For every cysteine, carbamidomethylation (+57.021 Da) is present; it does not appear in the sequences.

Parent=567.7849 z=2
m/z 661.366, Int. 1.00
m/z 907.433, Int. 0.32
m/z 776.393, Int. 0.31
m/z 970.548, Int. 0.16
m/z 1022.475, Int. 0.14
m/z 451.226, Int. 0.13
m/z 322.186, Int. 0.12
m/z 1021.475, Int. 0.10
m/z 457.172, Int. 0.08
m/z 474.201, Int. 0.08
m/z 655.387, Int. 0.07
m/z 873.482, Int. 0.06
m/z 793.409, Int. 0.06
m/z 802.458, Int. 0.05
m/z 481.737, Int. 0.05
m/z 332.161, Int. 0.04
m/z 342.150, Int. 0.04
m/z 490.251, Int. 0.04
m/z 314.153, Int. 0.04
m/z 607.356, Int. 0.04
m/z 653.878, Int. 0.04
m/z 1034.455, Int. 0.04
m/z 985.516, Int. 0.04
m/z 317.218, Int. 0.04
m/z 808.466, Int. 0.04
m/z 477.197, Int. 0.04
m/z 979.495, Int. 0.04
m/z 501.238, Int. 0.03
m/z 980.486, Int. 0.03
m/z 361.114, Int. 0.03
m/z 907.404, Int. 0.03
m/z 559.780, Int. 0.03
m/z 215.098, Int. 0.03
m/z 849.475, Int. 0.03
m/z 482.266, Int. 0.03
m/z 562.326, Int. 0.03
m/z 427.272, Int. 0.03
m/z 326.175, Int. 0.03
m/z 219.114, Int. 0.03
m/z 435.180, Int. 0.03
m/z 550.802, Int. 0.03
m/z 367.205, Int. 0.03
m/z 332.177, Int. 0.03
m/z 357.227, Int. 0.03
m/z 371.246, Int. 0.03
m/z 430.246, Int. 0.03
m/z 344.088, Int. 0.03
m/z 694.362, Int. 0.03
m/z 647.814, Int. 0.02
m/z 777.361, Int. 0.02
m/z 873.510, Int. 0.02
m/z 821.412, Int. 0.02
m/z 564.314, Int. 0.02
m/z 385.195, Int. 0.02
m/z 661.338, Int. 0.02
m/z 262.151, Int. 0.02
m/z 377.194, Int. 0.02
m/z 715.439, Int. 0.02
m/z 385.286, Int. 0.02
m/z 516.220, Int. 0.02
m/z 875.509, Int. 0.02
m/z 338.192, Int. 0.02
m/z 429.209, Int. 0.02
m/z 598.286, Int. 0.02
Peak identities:
| m/z | ion |
|---|---|
| 322.186 | y_2 |
| 451.226 | y_3 |
| 564.314 | y_4 |
| 661.366 | y_5 |
| 776.393 | y_6 |
| 907.433 | y_7 |
| 1021.475 | y_8 |
| 474.201 | b_4 |
| 342.150 | b_3-NH3 |
| 457.172 | b_4-NH3 |
Peptide: LNMDPIEFR, secure
Precursor mass error: +1.2 ppm
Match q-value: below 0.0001
Source protein: Xanthine dehydrogenase, molybdenum binding subunit apoprotein (Fjoh_4200, A5FC64)
Protein positions: 364-372
Protein's organism: Flavobacterium johnsoniae
Measured neutral mass: 1133.555 Da
Residues whose order the peaks leave open: F8-R9
Probably co-isolated: YPAFGNLVPR [z=2] - b_3 332.161, y_6 655.387, y_7 802.458, y_9 970.548

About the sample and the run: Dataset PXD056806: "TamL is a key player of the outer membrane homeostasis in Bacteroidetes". Organism(s): Flavobacterium johnsoniae. Sample details: medium: CYE medium. Proteins were cut into peptides with trypsin. The mass spectrometer used for acquisition was timsTOF Pro.